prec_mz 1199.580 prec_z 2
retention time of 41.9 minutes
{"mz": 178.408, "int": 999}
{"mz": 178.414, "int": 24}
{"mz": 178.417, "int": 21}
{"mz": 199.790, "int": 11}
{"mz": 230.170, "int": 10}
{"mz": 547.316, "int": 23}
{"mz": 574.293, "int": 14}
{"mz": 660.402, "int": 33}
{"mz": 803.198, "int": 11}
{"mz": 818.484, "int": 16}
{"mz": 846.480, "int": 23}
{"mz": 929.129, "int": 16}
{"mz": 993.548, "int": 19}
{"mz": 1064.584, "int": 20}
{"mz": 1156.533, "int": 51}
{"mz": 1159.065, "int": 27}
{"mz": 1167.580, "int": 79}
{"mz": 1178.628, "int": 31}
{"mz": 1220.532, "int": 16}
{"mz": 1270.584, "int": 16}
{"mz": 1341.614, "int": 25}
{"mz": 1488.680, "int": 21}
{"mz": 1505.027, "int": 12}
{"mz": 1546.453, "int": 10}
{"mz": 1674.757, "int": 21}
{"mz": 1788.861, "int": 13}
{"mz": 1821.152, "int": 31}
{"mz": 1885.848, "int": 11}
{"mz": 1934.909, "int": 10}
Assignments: [(574.293, "y5"), (1220.532, "y12"), (547.316, "b2 +(tmtpro)-QN"), (660.402, "b3 +L"), (846.480, "b4 +W"), (993.548, "b5 +F"), (1064.584, "b6 +A"), (1178.628, "b7 +N"), (1156.533, "y12-CH4SO"), (1270.584, "y13-CH4SO"), (1341.614, "y14-CH4SO"), (1488.680, "y15-CH4SO"), (1674.757, "y16-CH4SO"), (818.484, "a4"), (1167.580, "p-CH4SO++")]
Putative IDs:
1. (tmtpro)-QNLWFANPGGSNSM(ox)PSQSR: probable
Modifications: a TMTpro tag on the N-terminus and oxidation on M14 | Elemental formula: C96[13C]7H157N29[15N]2O33S | Bond coverage: 7 of 18 | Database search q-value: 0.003 | Organism: Homo sapiens | Observed mass: 2397.145 Da | Order not fixed by the main ion series: Q1-N2, P8-M14, P15-R19

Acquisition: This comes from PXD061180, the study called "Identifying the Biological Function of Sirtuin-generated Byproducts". Sampled organism(s): Homo sapiens. The sample: strain: HCT116; material: cell lysate; extract: soluble fraction after 48-58 °C heat gradient; multiplexed treatments: water control, O-acetyl-ADP-ribose, ADP-ribose, nicotinamide, NAD, AMP (1 mM each). Proteins were cut into peptides with trypsin. Note that the data were acquired on Orbitrap Fusion Lumos with HCD fragmentation.